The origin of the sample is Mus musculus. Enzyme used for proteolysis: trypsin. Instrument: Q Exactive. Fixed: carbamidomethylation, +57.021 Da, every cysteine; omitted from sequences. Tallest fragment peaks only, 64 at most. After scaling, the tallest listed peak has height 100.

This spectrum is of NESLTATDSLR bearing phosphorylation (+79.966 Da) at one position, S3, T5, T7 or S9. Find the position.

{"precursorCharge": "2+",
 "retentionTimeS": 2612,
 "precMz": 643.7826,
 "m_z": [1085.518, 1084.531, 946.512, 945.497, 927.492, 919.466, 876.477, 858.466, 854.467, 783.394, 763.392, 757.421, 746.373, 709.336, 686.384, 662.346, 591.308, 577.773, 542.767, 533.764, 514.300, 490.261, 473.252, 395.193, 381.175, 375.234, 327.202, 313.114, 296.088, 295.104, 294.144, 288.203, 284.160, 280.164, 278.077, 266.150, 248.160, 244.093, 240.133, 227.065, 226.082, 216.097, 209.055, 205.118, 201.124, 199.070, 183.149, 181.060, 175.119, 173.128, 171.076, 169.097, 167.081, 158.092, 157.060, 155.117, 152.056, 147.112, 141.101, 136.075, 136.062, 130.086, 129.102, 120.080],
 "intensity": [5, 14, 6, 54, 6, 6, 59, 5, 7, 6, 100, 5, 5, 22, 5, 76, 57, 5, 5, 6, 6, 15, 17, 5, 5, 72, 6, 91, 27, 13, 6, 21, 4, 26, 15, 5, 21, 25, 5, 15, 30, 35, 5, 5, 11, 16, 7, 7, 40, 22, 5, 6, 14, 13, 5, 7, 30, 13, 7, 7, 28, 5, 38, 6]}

The modification is assigned to S3: NES(ph)LTATDSLR. S3 accounts for y7 at 763.392 and y8 at 876.477, which T5 cannot do. Checked against y6 at 662.346, y7 at 763.392 and y8 at 876.477: S3 fits, no fit for T7. The fragment evidence, y3 at 375.234, y6 at 662.346 and y7 at 763.392, agrees with S3 but not with S9.

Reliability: high
Fragment matches:
ion	m/z
y1-NH3	158.092
int(SL-CO)	173.128
y1	175.119
int(SL)	201.124
a2	216.097
b2-H2O	226.082
b2-NH3	227.065
b2	244.093
y2	288.203
b3-H3PO4	313.114
y3	375.234
y9-H3PO4 2+	473.252
y4	490.261
y5	591.308
y6	662.346
y7-NH3	746.373
y7	763.392
y8-H2O	858.466
y8	876.477
y9-H3PO4	945.497